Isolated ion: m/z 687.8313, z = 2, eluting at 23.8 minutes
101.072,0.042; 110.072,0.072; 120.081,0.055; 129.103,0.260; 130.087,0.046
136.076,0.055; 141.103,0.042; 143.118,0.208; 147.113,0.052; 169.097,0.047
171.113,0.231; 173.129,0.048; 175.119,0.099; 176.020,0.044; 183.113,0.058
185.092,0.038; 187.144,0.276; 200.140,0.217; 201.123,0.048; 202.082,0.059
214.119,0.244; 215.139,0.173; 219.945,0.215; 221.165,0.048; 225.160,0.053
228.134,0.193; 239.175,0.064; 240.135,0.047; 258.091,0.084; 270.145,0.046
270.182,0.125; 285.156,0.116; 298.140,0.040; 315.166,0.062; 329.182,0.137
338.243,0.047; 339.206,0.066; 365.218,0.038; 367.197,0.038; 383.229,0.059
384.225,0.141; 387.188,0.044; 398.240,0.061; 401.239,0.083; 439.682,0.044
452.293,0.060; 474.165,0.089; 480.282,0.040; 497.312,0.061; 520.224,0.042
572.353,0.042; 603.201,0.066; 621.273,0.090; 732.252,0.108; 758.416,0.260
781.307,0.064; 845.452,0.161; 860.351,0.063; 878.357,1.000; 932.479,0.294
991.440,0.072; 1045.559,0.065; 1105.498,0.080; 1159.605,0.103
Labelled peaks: y1-H2O (129.103), y1-NH3 (130.087), a2 (143.118), y1 (147.113), b2 (171.113), b3 (270.182), b4-NH3 (367.197), b4 (384.225), y3-H2O (387.188), y7++ (439.682), internal-PC(+57.02)TD (474.165), b5-NH3 (480.282), b5 (497.312), y4 (520.224), y5 (621.273), internal-PC(+57.02)TDEE (732.252), y6 (781.307), y7-H2O (860.351), y7 (878.357), y8 (991.440)
Candidate: GLVNIPC(+57.02)TDEEK
Certainty: 99%
Explained intensity: 40% | Cleavages seen: 8 of 11 | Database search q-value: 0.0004 | Taxon: Plasmodium falciparum | Order not fixed by the main ion series: G1-L2, D9-E11

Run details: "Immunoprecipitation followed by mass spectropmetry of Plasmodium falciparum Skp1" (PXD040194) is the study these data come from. Source species: Plasmodium falciparum 3D7. Digestion of the proteins employed trypsin. MS/MS on Q Exactive HF, fragmentation by HCD.